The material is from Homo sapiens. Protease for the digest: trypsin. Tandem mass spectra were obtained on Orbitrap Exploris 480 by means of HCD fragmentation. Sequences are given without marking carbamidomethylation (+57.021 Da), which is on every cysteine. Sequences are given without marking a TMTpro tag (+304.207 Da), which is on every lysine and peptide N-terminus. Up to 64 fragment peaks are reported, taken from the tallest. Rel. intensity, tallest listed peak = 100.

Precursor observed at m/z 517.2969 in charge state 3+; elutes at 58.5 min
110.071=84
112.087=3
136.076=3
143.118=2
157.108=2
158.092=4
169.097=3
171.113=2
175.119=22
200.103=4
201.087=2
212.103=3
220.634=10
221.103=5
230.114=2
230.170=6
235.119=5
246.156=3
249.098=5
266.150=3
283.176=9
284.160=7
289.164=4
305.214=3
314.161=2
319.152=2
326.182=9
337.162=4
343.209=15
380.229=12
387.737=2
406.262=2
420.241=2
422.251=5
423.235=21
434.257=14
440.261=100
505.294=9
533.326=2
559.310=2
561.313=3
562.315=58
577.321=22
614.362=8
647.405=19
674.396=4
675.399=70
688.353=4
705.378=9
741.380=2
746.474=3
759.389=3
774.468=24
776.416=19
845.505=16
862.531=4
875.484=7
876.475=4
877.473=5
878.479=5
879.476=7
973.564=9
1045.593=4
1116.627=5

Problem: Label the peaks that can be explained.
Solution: 110.071 immonium H | 112.087 immonium R-17 | 143.118 internal-GL-28 | 157.108 y1-18 | 158.092 y1-17 | 169.097 internal-PA | 171.113 internal-GL | 175.119 y1 | 200.103 internal-AQ | 220.634 y4^2+ | 235.119 internal-HP | 246.156 y2 | 266.150 internal-PPA | 289.164 y5^2+ | 305.214 tag ion | 326.182 y3-17 | 337.162 internal-AQH | 343.209 y3 | 406.262 a1 | 422.251 y4-18 | 423.235 y4-17 | 434.257 b1 | 440.261 y4 | 505.294 b2 | 562.315 b3 | 577.321 y5 | 647.405 a4 | 675.399 b4 | 688.353 y6-17 | 705.378 y6 | 746.474 a5 | 759.389 y7-17 | 774.468 b5 | 776.416 y7 | 845.505 b6 | 875.484 y8 | 973.564 b7 | 1045.593 y10 | 1116.627 y11

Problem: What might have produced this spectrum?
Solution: EAGLVAQHPPAR
Assignment confidence: near certain, 99%

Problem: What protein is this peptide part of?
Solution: Protein cholesin (CHLSN, Q9BRJ6), residues 84 to 95.

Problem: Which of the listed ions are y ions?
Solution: y1, y2, y3, y4, y5, y6, y7, y8, y10 and y11.

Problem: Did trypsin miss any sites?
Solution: None were missed.